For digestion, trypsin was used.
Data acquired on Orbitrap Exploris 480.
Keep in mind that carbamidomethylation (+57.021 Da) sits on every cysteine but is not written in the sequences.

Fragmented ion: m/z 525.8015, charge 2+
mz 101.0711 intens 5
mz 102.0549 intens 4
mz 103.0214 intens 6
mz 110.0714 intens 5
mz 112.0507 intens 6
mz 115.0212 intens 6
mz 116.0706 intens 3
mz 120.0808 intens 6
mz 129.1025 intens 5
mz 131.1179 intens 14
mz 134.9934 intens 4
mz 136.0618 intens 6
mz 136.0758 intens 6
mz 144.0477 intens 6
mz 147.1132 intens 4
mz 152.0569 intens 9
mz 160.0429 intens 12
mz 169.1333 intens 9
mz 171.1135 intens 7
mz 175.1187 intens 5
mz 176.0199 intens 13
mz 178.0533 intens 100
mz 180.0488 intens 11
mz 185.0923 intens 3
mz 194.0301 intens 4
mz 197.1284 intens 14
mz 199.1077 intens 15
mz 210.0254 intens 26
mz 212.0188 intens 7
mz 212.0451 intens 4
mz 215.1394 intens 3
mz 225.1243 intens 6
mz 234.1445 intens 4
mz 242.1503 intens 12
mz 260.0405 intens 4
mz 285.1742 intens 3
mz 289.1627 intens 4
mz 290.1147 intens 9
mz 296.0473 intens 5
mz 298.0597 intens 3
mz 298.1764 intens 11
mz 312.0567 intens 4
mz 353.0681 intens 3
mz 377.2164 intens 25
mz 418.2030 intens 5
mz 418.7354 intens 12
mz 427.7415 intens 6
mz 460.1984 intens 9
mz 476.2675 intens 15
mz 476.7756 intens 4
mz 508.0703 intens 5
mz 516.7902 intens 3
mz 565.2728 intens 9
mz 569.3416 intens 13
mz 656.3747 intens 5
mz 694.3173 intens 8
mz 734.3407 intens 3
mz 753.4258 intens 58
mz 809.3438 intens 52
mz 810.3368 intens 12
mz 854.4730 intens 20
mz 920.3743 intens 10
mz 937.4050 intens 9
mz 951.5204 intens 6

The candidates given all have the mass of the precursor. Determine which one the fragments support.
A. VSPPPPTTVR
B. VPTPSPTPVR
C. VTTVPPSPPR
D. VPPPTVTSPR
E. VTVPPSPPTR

Final answer: B, VPTPSPTPVR. Counting the matched b and y ions gives 3 for A, 12 for B, 3 for C, 6 for D and 3 for E.

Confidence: secure
Interpreted peaks: 169.1333 a2, 175.1187 y1, 197.1284 b2, 285.1742 y5^2, 298.1764 b3, 377.2164 y7^2, 418.7354 y8-H2O^2, 427.7415 y8^2, 476.2675 y9^2, 569.3416 y5, 656.3747 y6, 753.4258 y7, 854.4730 y8, 951.5204 y9